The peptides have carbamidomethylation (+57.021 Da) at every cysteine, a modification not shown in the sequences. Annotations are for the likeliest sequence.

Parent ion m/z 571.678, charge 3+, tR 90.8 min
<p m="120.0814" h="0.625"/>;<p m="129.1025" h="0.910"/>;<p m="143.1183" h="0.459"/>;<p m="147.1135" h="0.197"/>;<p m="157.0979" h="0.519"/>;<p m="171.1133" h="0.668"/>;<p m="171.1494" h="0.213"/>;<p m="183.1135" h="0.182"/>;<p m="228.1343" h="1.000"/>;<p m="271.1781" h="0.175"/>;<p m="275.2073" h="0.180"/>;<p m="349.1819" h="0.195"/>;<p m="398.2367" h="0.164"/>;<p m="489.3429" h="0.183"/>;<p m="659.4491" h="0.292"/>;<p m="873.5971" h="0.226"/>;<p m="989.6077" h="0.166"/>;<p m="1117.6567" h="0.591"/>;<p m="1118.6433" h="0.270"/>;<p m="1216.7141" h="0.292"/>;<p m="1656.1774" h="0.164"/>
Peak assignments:
147.1135: y1 +K
275.2073: y2 +K
489.3429: y4 +TL
659.4491: y6 +GI
1117.6567: y10
1216.7141: y11 +V
157.0979: b2 +VG
398.2367: b5 +LGA
129.1025: a2
143.1183: GL-CO internal
171.1133: GL internal
228.1343: GLG internal
Rank 1: VGLGAVVEDTLGITLKK (0.99)
Modifications: none; Elemental formula: C77H137N19O24; Calculated monoisotopic mass: 1712.0084 Da; Matched intensity: 71%; Backbone bonds with an ion: 8 of 16; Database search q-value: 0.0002

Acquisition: The sample was taken from Microbacterium sp. Recorded for this sample: strain: HG3. Digestion of the proteins employed trypsin. The instrument in this experiment was Q Exactive HF.